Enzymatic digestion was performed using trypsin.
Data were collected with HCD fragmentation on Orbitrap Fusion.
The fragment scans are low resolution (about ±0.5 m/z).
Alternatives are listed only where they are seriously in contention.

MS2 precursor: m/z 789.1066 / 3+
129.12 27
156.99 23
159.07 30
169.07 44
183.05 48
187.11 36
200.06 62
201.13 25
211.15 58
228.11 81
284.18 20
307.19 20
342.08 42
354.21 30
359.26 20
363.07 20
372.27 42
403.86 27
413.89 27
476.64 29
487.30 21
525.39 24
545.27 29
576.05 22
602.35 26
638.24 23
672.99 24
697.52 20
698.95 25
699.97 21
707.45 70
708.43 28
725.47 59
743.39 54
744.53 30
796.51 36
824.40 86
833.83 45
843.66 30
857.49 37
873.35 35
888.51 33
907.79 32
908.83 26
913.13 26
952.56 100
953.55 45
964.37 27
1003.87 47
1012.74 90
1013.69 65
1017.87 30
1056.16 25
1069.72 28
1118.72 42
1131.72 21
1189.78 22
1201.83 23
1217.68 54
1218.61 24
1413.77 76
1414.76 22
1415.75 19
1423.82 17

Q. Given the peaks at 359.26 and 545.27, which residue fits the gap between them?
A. The gap comes to 186.01. The residue that fits is tryptophan (W), residue mass 186.08.

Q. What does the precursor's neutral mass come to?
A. The expression (m/z − 1.00728) × 3 evaluates to 2364.298 Da.

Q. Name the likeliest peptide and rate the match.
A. ARLPSLSVQPVSNADWVWLVK, probability 0.99

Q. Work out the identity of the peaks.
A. y1-H2O 129.12, imm. W 159.07, a2 200.06, b2-NH3 211.15, b2 228.11, y3 359.26, b9++ 476.64, b5 or b10++ 525.39, y4 545.27, y12++ or b7-H2O 707.45, b7 725.47, b8 824.40, b9 952.56, b9 isotope 953.55, y17++ 964.37, b18++ 1003.87, y19++ 1069.72, y10 1217.68, y10 isotope 1218.61, y12 1413.77, y12 isotope 1414.76